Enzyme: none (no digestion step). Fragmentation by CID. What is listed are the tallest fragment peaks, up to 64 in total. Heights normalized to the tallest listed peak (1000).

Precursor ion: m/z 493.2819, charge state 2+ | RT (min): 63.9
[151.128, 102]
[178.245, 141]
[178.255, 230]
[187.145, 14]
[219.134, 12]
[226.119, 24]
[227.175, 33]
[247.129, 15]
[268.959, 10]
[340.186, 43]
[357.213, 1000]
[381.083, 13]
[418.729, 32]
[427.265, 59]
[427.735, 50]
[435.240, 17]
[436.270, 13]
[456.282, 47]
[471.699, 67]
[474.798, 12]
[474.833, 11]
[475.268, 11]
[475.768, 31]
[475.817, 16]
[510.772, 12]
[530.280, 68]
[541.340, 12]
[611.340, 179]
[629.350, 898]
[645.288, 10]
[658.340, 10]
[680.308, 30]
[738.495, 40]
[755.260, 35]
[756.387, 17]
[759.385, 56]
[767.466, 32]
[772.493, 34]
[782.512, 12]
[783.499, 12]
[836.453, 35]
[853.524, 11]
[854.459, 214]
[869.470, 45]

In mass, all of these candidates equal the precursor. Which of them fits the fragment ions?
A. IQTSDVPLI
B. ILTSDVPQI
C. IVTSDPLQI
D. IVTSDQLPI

The answer is ILTSDVPQI, option B. Matched b and y fragment ions: 1 for A, 8 for B, 1 for C and 1 for D.

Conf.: very strong, 98%
Labelled peaks: 226.119 internal PQ, 227.175 b(2), 340.186 y(3)-NH3, 357.213 y(3), 456.282 y(4), 530.280 b(5), 611.340 b(6)-H2O, 629.350 b(6), 658.340 y(6), 759.385 y(7), 836.453 b(8)-H2O, 854.459 b(8)